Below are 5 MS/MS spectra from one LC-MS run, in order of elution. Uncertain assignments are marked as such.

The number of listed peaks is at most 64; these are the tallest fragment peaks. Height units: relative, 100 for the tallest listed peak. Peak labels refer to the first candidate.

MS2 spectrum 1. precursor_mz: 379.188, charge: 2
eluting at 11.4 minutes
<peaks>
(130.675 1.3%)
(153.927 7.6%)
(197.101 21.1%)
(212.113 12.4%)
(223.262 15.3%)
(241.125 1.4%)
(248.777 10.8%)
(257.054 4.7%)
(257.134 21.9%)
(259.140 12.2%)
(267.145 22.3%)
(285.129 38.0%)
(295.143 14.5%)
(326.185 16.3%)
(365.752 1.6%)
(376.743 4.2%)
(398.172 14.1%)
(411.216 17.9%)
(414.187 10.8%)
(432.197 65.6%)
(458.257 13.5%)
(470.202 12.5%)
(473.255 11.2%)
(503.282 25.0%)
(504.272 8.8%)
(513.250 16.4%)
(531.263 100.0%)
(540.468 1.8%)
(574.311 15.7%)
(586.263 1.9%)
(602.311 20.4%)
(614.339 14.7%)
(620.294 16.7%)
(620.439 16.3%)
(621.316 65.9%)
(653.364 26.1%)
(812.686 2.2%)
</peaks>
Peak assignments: nothing assigned
Suggested sequence: no confident match

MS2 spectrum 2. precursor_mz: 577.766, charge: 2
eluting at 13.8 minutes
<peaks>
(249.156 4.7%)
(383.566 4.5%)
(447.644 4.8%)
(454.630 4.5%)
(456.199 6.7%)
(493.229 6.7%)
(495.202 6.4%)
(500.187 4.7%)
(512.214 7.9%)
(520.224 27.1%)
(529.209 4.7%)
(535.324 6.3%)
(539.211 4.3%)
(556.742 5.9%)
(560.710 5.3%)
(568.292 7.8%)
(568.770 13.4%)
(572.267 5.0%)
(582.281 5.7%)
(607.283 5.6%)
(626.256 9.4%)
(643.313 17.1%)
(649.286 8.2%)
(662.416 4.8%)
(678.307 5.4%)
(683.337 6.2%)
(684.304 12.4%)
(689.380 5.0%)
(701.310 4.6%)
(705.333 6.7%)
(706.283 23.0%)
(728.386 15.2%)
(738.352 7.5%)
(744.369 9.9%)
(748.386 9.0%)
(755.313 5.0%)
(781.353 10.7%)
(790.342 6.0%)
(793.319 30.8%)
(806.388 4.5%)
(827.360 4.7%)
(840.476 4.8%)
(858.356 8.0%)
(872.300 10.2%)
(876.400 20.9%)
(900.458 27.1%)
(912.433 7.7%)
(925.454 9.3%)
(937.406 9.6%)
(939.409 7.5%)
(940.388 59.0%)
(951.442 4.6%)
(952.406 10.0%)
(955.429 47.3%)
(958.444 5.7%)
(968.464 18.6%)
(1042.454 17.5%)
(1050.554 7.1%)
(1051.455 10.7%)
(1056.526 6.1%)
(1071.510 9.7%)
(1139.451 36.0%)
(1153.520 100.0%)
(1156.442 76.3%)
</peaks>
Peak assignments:
* 520.224 = y5
* 706.283 = y7 +GE
* 793.319 = y8 +S
* 940.388 = y9 +F
* 512.214 = y10-H2O^2+
* 568.770 = precursor-H2O^2+
Suggested sequence: LTFSGEGGC(+57.02)AR
Conf.: 75%
Lower-ranked matches: none close

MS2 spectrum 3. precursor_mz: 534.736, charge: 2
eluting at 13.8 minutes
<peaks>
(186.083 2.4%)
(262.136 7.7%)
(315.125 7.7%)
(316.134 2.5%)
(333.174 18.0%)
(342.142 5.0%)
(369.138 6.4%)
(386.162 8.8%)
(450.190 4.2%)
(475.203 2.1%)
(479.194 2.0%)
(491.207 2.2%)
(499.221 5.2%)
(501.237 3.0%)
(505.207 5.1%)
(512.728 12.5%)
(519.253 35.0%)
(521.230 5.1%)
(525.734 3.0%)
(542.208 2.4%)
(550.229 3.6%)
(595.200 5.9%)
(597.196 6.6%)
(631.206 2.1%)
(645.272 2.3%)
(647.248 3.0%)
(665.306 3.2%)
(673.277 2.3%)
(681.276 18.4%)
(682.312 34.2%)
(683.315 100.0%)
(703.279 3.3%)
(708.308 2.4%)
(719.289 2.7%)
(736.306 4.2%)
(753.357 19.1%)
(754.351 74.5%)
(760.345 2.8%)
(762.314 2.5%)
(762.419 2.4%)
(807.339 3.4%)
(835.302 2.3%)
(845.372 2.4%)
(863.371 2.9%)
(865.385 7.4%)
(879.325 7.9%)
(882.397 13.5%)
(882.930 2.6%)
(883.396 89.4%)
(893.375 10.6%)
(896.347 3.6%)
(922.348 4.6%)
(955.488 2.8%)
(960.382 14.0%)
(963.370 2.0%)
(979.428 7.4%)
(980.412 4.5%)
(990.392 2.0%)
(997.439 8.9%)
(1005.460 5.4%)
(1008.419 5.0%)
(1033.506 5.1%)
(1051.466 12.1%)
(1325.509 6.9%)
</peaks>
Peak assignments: nothing assigned
Suggested sequence: no peptide assigned

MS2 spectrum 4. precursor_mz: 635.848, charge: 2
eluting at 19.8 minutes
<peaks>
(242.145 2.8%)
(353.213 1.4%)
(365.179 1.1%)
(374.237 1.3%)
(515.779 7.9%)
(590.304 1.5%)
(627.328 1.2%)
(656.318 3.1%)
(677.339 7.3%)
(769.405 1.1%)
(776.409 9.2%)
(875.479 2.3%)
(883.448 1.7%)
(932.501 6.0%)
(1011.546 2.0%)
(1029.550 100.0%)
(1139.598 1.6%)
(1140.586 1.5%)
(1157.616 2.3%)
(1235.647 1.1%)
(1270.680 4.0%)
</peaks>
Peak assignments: nothing assigned
Suggested sequence: not identified

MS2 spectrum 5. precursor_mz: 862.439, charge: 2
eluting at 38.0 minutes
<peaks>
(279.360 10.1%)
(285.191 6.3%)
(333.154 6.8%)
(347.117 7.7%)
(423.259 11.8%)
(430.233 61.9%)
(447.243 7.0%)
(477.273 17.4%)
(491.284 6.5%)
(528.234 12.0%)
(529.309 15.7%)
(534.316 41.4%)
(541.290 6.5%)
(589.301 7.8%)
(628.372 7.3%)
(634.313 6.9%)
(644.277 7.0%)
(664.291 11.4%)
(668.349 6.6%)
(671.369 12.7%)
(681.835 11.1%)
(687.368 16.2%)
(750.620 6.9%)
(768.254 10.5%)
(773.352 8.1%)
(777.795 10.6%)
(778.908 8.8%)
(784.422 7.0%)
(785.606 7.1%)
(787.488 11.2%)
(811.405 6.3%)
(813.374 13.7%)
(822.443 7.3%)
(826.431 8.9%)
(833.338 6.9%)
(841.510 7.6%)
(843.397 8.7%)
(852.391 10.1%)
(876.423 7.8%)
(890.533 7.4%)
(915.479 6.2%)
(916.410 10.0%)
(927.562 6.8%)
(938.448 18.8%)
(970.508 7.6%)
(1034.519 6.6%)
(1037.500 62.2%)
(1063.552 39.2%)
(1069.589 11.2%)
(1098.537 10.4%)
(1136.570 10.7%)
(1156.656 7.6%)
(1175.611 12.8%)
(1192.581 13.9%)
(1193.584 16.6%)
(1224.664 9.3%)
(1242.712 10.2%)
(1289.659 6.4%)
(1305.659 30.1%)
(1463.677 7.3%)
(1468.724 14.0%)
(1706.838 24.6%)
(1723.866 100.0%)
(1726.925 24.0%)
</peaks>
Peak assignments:
* 938.448 = y8
* 1037.500 = y9 +V
* 1136.570 = y10 +V
* 1468.724 = y13 +FGQ
* 687.368 = b7
* 915.479 = b9 +VE
* 1723.866 = precursor
Suggested sequence: AAIFGQVVEGFDTLEK
Conf.: 85%
Lower-ranked matches: none close
Molecular formula: C79H122N18O25
Cleavages seen: 5 of 15
Species: Periconia digitata

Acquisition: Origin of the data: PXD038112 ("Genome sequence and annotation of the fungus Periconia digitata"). Origin (species): Periconia digitata. Proteomic data were generated to support genome annotation of the fungus Periconia digitata, grown in several liquid media. Mycelium proteins were extracted sequentially with different buffers and analysed by LC-MS/MS. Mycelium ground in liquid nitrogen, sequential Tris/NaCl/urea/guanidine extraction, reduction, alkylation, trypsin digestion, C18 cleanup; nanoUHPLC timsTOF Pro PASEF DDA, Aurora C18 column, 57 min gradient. Conditions of this sample: strain: Y3 (CNCM I-4278); material: mycelium. The digest was prepared with trypsin. The measurements were made on timsTOF Pro.